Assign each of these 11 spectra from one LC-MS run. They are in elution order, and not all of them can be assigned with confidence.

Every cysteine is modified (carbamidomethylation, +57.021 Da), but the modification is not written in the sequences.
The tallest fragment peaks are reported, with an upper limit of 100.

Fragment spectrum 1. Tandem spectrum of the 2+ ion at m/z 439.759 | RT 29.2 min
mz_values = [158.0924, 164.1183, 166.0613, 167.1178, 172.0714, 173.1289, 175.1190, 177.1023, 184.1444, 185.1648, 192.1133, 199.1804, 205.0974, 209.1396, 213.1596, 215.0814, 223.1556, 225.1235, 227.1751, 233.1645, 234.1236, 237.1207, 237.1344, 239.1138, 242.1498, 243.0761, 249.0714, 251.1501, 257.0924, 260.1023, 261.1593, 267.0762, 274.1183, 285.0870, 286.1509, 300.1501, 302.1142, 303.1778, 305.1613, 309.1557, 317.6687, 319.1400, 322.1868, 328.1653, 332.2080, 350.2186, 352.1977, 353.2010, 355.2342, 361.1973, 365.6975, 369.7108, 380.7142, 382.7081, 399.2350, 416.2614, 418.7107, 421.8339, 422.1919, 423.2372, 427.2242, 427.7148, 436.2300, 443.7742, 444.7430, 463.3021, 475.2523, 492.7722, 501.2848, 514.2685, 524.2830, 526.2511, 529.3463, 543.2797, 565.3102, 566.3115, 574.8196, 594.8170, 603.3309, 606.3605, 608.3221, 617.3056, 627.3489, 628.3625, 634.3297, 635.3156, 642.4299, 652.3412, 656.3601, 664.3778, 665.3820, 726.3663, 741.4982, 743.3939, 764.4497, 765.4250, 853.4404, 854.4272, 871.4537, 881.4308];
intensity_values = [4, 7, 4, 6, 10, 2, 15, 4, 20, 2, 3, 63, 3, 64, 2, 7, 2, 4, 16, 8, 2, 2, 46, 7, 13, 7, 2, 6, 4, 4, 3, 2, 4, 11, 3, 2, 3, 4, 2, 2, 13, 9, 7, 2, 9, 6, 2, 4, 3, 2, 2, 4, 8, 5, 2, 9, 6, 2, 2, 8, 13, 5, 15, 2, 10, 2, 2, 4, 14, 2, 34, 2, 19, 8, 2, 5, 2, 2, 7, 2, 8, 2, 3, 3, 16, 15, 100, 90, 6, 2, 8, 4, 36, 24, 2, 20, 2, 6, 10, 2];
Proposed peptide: LLQTTFR
Probability correct: 0.95
Backbone bonds with an ion: 6 of 6 | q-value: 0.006
What each peak is:
  158.09 y1-NH3+
  175.12 y1+
  199.18 a2+
  227.18 b2+
  305.16 y2-NH3+
  317.67 y5-H2O++
  322.19 y2+
  355.23 b3+
  423.24 y3+
  524.28 y4+
  634.33 y5-H2O+
  635.32 y5-NH3+
  652.34 y5+
  765.43 y6+

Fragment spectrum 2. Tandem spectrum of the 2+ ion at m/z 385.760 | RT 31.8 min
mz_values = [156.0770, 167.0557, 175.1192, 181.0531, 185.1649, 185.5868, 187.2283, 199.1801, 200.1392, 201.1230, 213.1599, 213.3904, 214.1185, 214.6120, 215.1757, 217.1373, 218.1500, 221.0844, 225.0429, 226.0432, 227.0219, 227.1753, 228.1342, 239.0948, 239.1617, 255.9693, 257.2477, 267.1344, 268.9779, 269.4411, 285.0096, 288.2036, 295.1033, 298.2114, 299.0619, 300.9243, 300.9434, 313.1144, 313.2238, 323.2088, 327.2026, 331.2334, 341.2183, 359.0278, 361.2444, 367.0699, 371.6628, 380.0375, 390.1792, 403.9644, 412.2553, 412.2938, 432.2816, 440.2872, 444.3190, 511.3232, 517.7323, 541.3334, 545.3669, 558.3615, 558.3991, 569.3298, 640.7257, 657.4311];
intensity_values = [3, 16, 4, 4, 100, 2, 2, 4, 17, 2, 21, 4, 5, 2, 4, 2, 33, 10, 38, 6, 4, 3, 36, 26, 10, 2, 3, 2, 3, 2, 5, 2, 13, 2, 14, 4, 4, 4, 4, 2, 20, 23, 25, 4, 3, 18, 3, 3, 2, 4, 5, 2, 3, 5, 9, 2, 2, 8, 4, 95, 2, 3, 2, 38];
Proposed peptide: LVNLIAK
Probability correct: 0.85
Backbone bonds with an ion: 5 of 6 | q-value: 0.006
What each peak is:
  185.16 a2+
  199.18 LI-CO internal
  200.14 y2-H2O+
  201.12 y2-NH3+
  213.16 b2+
  214.12 VN internal
  218.15 y2+
  227.18 LI internal
  228.13 NL internal
  298.21 LIA internal
  313.22 y3-H2O+
  327.20 b3+
  331.23 y3+
  341.22 NLI internal
  412.26 NLIA internal
  412.29 a4+
  440.29 b4+
  444.32 y4+
  541.33 y5-NH3+
  558.36 y5+
  657.43 y6+

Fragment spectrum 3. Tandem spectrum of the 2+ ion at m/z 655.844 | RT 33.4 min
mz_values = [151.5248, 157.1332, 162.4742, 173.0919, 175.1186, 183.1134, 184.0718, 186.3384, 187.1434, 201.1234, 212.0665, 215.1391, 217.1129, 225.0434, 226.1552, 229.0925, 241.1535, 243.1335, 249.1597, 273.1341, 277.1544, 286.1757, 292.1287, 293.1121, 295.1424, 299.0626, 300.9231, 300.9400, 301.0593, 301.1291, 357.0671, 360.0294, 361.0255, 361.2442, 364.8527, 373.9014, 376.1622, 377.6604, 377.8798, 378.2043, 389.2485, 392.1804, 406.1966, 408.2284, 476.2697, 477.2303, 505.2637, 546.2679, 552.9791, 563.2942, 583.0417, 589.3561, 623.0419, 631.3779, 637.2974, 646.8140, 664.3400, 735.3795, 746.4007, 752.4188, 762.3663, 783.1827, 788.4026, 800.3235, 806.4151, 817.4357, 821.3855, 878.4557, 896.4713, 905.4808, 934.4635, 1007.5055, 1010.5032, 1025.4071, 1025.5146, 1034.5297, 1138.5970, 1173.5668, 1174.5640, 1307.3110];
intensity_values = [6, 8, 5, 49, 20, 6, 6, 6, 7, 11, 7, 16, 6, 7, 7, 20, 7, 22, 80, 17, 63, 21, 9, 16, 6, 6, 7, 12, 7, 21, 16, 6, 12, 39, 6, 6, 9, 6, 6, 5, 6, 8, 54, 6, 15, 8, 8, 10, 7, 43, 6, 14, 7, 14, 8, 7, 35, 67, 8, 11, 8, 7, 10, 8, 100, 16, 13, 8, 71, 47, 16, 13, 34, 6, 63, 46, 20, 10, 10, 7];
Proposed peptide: LYEVAATPYQR
Probability correct: 0.90
Backbone bonds with an ion: 7 of 10 | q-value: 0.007
What each peak is:
  173.09 AT internal
  175.12 y1+
  249.16 a2+
  277.15 b2+
  292.13 YQ internal
  293.11 YE internal
  378.20 a3+
  392.18 YEV internal
  406.20 b3+
  505.26 b4+
  546.27 y4-NH3+
  563.29 y4+
  664.34 y5+
  735.38 y6+
  788.40 y7-H2O+
  806.42 y7+
  905.48 y8+
  1034.53 y9+

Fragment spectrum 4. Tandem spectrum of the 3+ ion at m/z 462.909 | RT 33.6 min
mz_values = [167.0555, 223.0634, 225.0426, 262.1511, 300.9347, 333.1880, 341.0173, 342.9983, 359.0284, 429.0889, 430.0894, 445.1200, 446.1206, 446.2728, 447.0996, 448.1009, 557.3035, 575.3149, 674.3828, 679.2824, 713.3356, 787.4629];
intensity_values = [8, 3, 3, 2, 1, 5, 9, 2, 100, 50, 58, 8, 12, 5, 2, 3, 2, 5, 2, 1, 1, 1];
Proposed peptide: NGGSHFLVEIASR
Probability correct: 0.90
Backbone bonds with an ion: 6 of 12 | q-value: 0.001
What each peak is:
  262.15 y2+
  333.19 y3+
  446.27 y4+
  557.30 y5-H2O+
  575.31 y5+
  674.38 y6+
  713.34 b7+
  787.46 y7+

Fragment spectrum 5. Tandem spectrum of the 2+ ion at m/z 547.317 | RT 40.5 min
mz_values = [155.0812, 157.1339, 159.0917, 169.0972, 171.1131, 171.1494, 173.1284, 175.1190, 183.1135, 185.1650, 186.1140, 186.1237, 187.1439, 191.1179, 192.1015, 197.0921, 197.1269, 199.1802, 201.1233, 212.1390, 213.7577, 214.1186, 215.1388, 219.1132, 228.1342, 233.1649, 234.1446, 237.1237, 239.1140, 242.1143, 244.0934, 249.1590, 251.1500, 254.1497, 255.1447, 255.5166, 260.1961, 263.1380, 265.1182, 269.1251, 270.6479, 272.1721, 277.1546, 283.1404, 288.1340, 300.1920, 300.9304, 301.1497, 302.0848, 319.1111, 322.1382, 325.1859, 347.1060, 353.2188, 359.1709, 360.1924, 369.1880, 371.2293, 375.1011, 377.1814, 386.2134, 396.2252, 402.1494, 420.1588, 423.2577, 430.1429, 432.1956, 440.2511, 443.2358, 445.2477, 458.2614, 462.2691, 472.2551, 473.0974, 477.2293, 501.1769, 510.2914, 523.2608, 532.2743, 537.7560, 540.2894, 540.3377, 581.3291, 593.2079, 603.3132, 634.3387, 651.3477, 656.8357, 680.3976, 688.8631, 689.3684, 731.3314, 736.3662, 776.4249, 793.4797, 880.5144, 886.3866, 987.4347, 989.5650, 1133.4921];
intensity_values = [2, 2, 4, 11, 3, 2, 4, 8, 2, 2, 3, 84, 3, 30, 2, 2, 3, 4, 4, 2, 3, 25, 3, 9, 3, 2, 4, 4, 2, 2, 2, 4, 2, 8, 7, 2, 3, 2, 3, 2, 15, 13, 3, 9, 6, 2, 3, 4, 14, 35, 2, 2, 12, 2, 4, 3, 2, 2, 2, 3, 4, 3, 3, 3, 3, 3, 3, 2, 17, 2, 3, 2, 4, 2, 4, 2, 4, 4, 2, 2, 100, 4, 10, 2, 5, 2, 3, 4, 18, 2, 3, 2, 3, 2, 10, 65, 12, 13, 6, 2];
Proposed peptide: NVSIVASYIK
Probability correct: 0.98
Backbone bonds with an ion: 7 of 9 | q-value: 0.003
What each peak is:
  186.12 a2+
  197.09 b2-NH3+
  214.12 b2+
  260.20 y2+
  283.14 b3-H2O+
  300.19 VSI internal
  301.15 b3+
  322.14 ASY internal
  371.23 SIVA internal
  396.23 b4-H2O+
  423.26 y3+
  510.29 y4+
  581.33 y5+
  680.40 y6+
  793.48 y7+
  880.51 y8+

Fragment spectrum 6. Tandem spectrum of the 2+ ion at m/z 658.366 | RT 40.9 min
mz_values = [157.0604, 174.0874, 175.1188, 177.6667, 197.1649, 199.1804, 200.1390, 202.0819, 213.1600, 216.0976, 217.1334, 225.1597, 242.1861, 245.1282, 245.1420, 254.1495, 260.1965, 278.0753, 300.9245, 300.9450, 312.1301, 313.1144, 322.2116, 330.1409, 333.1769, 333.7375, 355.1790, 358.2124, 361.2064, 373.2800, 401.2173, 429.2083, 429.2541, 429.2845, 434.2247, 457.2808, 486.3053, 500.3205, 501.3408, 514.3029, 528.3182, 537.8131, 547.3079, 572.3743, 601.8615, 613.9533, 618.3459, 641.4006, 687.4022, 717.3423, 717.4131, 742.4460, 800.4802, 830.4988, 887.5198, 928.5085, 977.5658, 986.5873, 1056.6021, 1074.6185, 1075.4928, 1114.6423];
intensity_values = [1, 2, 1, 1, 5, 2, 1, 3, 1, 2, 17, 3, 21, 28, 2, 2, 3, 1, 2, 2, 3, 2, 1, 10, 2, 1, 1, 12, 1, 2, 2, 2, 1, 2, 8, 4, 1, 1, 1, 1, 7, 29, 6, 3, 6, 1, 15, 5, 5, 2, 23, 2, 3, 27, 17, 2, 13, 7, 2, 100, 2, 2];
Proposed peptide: NSQVSLDAQLLK
Probability correct: 0.90
Backbone bonds with an ion: 9 of 11 | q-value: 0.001
What each peak is:
  174.09 a2+
  202.08 b2+
  242.19 y2-H2O+
  260.20 y2+
  312.13 b3-H2O+
  313.11 b3-NH3+
  330.14 b3+
  373.28 y3+
  429.21 b4+
  501.34 y4+
  572.37 y5+
  687.40 y6+
  800.48 y7+
  887.52 y8+
  986.59 y9+
  1114.64 y10+

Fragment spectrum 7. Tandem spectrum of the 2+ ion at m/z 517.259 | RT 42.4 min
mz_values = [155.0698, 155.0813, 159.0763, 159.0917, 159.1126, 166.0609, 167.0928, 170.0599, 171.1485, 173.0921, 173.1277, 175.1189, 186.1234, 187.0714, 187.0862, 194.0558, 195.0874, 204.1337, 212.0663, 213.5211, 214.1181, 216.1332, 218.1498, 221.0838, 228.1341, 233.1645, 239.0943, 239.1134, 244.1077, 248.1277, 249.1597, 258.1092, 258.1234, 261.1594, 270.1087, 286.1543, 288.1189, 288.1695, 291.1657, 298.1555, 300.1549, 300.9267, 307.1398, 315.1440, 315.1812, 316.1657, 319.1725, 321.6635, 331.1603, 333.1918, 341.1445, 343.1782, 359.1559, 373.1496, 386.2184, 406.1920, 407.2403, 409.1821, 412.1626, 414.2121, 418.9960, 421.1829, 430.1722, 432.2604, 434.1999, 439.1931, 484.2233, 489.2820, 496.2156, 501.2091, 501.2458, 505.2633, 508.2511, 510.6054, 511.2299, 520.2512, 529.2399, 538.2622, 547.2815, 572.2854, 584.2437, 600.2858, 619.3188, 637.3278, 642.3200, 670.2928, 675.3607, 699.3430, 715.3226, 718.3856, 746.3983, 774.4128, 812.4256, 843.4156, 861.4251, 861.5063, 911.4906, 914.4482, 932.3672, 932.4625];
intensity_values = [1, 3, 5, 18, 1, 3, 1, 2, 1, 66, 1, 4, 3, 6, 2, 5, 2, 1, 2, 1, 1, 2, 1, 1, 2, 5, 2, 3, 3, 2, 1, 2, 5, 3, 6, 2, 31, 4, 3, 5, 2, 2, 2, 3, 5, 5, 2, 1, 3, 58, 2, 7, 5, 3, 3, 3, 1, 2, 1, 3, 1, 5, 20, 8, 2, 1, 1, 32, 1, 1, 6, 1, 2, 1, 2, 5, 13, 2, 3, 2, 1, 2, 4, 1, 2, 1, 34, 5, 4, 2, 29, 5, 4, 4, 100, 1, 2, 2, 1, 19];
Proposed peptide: TADAWGVWK
Probability correct: 0.99
Backbone bonds with an ion: 7 of 8 | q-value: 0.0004
What each peak is:
  155.08 b2-H2O+
  159.08 AD-CO internal
  159.09 imm W
  173.09 b2+
  187.07 AD internal
  244.11 WG internal
  258.11 ADA internal
  258.12 AW internal
  270.11 b3-H2O+
  286.15 VW internal
  288.12 b3+
  315.14 AWG internal
  315.18 y2-H2O+
  316.17 y2-NH3+
  331.16 a4+
  333.19 y2+
  341.14 b4-H2O+
  343.18 WGV internal
  359.16 b4+
  373.15 DAW internal
  414.21 AWGV internal
  430.17 DAWG internal
  432.26 y3+
  489.28 y4+
  508.25 precursor-H2O++
  584.24 b6-H2O+
  675.36 y5+
  746.40 y6+
  843.42 y7-H2O+
  861.43 y7+
  914.45 y8-H2O+
  932.46 y8+

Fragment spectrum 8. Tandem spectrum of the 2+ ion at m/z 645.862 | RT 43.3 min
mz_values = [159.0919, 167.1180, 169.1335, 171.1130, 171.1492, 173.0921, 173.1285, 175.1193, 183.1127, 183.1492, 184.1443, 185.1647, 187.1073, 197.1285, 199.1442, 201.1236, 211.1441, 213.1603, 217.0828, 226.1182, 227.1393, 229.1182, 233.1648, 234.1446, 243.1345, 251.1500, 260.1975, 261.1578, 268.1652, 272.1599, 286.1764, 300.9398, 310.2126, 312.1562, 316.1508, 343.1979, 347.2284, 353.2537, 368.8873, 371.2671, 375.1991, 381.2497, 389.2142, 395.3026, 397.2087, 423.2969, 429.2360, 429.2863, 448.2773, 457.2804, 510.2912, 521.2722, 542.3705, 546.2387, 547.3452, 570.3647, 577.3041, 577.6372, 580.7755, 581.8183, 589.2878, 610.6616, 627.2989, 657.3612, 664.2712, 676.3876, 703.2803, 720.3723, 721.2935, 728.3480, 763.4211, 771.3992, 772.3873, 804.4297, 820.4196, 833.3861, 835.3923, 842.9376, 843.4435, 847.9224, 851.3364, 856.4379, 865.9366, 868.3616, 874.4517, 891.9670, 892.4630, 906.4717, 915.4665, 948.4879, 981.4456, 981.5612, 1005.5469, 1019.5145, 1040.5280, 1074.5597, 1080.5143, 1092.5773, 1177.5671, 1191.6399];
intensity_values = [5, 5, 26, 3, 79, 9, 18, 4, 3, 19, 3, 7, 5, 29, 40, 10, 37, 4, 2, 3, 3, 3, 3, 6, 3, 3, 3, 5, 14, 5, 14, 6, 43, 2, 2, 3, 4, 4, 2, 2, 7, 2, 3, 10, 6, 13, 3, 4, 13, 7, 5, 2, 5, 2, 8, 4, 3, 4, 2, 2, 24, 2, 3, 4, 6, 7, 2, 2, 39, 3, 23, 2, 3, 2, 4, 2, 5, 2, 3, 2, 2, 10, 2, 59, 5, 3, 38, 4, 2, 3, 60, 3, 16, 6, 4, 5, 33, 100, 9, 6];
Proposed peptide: VVSLESEVTSLK
Probability correct: 0.99
Backbone bonds with an ion: 10 of 11 | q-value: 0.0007
What each peak is:
  171.15 a2+
  199.14 b2+
  260.20 y2+
  268.17 b3-H2O+
  286.18 b3+
  316.15 SEV internal
  347.23 y3+
  381.25 b4-H2O+
  429.24 VSLE internal
  448.28 y4+
  510.29 b5-H2O+
  547.35 y5+
  676.39 y6+
  763.42 y7+
  843.44 b8+
  874.45 y8-H2O+
  892.46 y8+
  1005.55 y9+
  1074.56 y10-H2O+
  1092.58 y10+
  1191.64 y11+
Probable co-eluting peptide: LPVLFGCENNK/2 at m/z 645.83, with b2+ 211.14, y2+ 261.16, b3+ 310.21, y3+ 375.20, b4+ 423.30, b5+ 570.36, y5+ 664.27, y6+ 721.29, y7+ 868.36, y8+ 981.45, y9+ 1080.51, y10+ 1177.57

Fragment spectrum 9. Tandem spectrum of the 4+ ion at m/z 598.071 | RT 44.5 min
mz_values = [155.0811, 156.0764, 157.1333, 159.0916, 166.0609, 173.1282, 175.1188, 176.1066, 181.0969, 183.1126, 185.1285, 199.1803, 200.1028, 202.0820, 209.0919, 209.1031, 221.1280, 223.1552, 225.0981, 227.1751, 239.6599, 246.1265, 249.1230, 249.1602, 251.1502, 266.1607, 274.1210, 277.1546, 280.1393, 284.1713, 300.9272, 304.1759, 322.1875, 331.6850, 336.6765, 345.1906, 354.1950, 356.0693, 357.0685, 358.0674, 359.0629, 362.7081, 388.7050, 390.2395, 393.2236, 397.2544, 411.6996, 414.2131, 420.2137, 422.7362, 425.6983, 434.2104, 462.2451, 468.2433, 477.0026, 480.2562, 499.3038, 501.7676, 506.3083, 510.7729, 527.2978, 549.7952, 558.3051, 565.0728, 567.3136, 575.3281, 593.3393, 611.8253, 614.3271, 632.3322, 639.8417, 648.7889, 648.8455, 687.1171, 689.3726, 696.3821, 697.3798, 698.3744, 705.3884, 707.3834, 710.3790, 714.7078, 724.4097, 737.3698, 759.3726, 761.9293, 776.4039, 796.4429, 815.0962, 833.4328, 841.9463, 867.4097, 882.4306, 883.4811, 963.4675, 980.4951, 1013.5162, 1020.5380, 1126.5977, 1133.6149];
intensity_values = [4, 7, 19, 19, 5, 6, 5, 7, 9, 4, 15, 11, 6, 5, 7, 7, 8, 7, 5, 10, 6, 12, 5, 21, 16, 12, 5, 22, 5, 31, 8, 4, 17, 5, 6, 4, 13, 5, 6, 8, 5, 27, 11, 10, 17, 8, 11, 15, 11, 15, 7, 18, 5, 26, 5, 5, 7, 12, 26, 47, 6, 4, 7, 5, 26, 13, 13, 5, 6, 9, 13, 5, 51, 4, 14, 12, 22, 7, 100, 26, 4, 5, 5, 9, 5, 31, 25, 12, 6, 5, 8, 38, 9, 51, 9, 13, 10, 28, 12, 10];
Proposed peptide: LAHALSNCLLYLHSVNWLHK
Probability correct: 0.99
Backbone bonds with an ion: 16 of 19 | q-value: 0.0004
What each peak is:
  157.13 a2+
  159.09 imm W
  185.13 b2+
  199.18 LL-CO internal
  202.08 SN internal
  209.10 AH internal
  223.16 LH-CO internal
  225.10 HS internal
  227.18 LL internal
  246.13 CL-CO internal
  249.16 LY-CO internal
  251.15 LH internal
  266.16 y2-H2O+
  274.12 CL internal
  277.15 LY internal
  280.14 AHA internal
  284.17 y2+
  304.18 b3-H2O+
  322.19 b3+
  345.19 b7-H2O++
  354.20 b7++
  390.24 LLY internal
  393.22 b4+
  397.25 y3+
  414.21 YLH internal
  425.70 b8-NH3++
  434.21 b8++
  501.77 y8-H2O++
  506.31 b5+
  510.77 y8++
  527.30 LYLH internal
  558.31 y9-H2O++
  567.31 y9++
  575.33 b6-H2O+
  593.34 b6+
  639.84 y10-H2O++
  648.85 y10++
  689.37 b7-H2O+
  696.38 y11-H2O++
  697.38 y5+
  705.39 y11++
  707.38 b7+
  761.93 y12++
  796.44 y6+
  833.43 y13-NH3++
  841.95 y13++
  867.41 b8+
  883.48 y7+
  963.47 b9-NH3+
  980.50 b9+
  1020.54 y8+
  1133.61 y9+

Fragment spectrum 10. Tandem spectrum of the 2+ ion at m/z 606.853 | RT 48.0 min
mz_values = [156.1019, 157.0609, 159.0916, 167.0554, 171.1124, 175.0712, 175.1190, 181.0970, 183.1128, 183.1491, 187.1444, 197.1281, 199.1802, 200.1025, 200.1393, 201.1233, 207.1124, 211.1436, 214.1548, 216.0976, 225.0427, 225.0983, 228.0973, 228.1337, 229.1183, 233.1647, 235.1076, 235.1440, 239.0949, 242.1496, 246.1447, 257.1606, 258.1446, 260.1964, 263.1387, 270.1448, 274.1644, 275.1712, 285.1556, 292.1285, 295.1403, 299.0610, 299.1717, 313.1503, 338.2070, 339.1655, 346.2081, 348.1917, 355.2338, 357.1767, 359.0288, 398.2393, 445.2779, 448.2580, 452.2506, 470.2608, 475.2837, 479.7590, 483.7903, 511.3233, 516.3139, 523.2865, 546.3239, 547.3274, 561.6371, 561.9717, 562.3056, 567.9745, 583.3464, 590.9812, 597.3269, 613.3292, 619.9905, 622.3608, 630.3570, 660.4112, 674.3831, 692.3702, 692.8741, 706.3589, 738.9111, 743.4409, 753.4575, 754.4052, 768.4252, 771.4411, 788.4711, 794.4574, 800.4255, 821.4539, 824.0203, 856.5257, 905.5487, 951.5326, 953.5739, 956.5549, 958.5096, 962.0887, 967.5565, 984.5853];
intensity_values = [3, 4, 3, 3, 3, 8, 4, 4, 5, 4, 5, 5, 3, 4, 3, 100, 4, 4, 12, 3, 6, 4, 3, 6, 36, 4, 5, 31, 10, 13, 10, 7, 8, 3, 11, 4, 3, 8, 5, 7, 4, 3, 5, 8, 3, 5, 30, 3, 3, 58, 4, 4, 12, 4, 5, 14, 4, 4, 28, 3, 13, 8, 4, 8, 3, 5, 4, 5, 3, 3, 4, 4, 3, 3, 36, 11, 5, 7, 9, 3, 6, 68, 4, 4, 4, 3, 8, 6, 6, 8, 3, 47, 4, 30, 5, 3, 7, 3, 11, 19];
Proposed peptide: DIQILNAVAQK
Probability correct: 0.98
Backbone bonds with an ion: 8 of 10 | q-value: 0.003
What each peak is:
  171.11 AV internal
  200.10 AQ internal
  200.14 LN-CO internal
  201.12 a2+
  214.15 IQ-CO internal
  228.13 LN internal
  229.12 b2+
  242.15 IQ internal
  257.16 y2-H2O+
  258.14 y2-NH3+
  275.17 y2+
  285.16 NAV internal
  299.17 LNA internal
  339.17 b3-H2O+
  346.21 y3+
  355.23 IQI internal
  357.18 b3+
  398.24 LNAV internal
  445.28 y4+
  452.25 b4-H2O+
  470.26 b4+
  516.31 y5+
  583.35 b5+
  613.33 y6-NH3+
  630.36 y6+
  743.44 y7+
  768.43 b7+
  856.53 y8+
  967.56 y9-NH3+
  984.59 y9+
Probable co-eluting peptide: YVYQIVMAVK/2 at m/z 607.34, with b2+ 263.14, y4+ 448.26, y5+ 547.33, y6+ 660.41, y7+ 788.47, y8+ 951.53

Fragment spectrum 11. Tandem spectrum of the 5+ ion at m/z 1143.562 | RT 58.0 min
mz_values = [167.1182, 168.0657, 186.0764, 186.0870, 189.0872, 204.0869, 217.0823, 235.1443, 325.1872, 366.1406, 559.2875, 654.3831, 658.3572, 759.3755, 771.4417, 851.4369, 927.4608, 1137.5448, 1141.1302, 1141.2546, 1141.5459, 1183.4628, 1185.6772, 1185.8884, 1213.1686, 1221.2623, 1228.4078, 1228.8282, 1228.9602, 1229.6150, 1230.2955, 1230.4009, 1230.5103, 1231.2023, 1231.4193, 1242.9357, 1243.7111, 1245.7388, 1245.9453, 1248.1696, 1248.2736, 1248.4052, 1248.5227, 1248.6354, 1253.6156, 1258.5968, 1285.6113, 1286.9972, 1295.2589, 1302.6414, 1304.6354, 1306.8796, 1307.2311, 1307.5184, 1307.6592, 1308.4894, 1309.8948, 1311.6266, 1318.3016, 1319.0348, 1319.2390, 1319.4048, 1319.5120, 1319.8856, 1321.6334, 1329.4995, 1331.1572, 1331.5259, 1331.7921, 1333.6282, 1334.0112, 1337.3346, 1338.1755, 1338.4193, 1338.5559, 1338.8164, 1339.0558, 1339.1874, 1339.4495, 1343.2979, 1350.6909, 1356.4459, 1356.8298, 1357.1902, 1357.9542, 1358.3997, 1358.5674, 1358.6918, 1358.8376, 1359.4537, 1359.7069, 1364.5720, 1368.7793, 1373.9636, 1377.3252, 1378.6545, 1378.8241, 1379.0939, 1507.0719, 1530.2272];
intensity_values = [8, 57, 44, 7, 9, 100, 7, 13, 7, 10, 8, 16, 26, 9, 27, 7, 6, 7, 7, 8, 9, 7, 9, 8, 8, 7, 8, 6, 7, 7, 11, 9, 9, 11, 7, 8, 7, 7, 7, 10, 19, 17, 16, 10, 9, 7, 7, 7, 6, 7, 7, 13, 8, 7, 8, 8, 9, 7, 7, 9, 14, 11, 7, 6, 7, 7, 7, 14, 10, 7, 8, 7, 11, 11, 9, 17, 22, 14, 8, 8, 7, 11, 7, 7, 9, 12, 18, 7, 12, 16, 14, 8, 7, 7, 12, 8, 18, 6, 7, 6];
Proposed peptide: unknown

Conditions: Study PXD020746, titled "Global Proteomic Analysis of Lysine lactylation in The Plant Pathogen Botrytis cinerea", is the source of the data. Sample details: organism: Botrytis cinerea; strain: B05.10; material: mycelium; genotype: wild type; medium: YEPD; extract: anti-lactyllysine enriched tryptic peptides. The proteins underwent trypsin digestion. MS instrument: Q Exactive HF | fragmentation: HCD.